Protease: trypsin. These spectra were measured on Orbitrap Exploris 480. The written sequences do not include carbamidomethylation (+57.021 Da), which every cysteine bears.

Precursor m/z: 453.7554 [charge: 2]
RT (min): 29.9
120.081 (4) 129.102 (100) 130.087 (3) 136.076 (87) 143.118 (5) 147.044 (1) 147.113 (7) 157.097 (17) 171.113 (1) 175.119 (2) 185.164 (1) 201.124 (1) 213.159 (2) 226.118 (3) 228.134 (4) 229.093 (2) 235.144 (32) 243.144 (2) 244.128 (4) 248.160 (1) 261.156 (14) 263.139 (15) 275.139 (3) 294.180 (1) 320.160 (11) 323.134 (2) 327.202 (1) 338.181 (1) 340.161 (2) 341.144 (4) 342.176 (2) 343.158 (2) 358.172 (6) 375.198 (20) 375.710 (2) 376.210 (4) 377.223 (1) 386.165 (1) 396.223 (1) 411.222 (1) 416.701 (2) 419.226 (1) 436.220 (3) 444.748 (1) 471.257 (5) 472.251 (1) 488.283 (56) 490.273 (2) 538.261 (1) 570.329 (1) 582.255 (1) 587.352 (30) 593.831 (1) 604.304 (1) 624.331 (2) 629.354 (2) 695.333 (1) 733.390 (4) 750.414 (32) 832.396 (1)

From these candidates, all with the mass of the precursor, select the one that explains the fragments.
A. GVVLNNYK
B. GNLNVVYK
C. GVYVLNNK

C, namely GVYVLNNK. Matched b and y ions by option: 5 for A, 1 for B and 11 for C.

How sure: confident, 99%
Interpreted peaks: 129.102 = a(2), 130.087 = y(1)-17, 136.076 = Imm-Y, 147.113 = y(1), 157.097 = b(2), 185.164 = internal-VL-28, 213.159 = internal-VL, 228.134 = internal-LN, 229.093 = internal-NN, 235.144 = internal-VY-28, 243.144 = y(2)-18, 244.128 = y(2)-17, 261.156 = y(2), 263.139 = internal-VY, 294.180 = y(5)(2+), 320.160 = b(3), 327.202 = internal-VLN, 342.176 = internal-LNN, 358.172 = y(3)-17, 375.198 = y(3), 375.710 = y(6)(2+), 419.226 = b(4), 444.748 = parent-18(2+), 471.257 = y(4)-17, 488.283 = y(4), 570.329 = y(5)-17, 587.352 = y(5), 733.390 = y(6)-17, 750.414 = y(6)